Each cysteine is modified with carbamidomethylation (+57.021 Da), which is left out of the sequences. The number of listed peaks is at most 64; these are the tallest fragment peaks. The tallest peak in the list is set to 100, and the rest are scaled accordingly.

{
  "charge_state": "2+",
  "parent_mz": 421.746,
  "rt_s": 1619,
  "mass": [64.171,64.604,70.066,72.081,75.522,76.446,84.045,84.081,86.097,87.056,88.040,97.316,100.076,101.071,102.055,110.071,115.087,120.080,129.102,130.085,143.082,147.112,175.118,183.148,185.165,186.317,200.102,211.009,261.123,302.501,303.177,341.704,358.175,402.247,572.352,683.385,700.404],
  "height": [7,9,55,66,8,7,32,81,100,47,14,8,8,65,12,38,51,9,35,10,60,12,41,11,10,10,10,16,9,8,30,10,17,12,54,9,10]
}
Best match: AAQGLVQR
Assignment confidence: near certain, 98%
Modifications: none
Calculated mass: 841.4770 Da
Explained intensity: 55%
Bonds covered: 5 of 7
Organism: Taeniopygia guttata
Stretches of unproven order: G4-L5
Ion assignments: immonium V 72.081; immonium Q-NH3 84.045; immonium L/I 86.097; immonium Q 101.071; a2+ 115.087; b2+ 143.082; y1+ 175.118; internal AQ 200.102; y2+ 303.177; y3+ 402.247; y5+ 572.352; y6-NH3+ 683.385; y6+ 700.404

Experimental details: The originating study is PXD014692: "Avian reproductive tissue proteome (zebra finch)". The material is from Taeniopygia guttata. Experimental condition: run type: fraction series; extract: RIPA buffer protein extract, SDS-PAGE in-gel tryptic digest. For digestion, trypsin was used. Precursors were fragmented using HCD; instrument: Q Exactive.